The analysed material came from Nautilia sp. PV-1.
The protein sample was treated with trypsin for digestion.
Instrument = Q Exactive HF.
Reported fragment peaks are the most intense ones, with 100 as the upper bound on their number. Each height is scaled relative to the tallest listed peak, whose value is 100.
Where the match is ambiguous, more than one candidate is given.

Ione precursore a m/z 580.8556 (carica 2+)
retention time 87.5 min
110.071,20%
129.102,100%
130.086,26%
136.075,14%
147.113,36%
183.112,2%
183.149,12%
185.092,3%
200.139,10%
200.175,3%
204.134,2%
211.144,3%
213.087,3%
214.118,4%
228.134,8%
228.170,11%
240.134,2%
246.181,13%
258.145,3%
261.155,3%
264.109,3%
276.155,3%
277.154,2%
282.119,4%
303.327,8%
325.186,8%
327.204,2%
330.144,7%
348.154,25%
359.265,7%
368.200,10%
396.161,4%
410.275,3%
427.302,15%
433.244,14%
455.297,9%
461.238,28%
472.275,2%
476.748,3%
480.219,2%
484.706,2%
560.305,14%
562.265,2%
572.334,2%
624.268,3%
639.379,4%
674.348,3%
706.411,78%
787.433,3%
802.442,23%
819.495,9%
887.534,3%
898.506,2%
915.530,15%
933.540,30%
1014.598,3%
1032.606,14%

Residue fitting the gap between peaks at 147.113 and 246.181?
The gap is 99.068, which matches valine (V), residue mass 99.068.

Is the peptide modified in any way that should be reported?
The answer is no.

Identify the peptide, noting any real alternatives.
1. KVNIPSYLVK: 0.99

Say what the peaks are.
y1-H2O at 129.102, y1-NH3 at 130.086, imm Y at 136.075, y1 at 147.113, internal-PS at 185.092, internal-NI-CO at 200.139, a2 at 200.175, b2-NH3 at 211.144, internal-VN at 214.118, internal-NI at 228.134, b2 at 228.170, y2 at 246.181, internal-YL at 277.154, b3-NH3 at 325.186, internal-VNI at 327.204, internal-PSY-H2O at 330.144, internal-PSY at 348.154, y3 at 359.265, a4 at 427.302, b4 at 455.297, internal-IPSY at 461.238, internal-PSYLV at 560.305, b6 at 639.379, y6 at 706.411, b7 at 802.442, y7 at 819.495, a8 at 887.534, b8-NH3 at 898.506, b8 at 915.530, y8 at 933.540, b9 at 1014.598, y9 at 1032.606

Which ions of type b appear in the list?
b2, b4, b6, b7, b8 and b9.

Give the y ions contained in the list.
y1, y2, y3, y6, y7, y8 and y9.

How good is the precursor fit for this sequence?
Computed m/z 580.8555, giving +0.1 ppm error.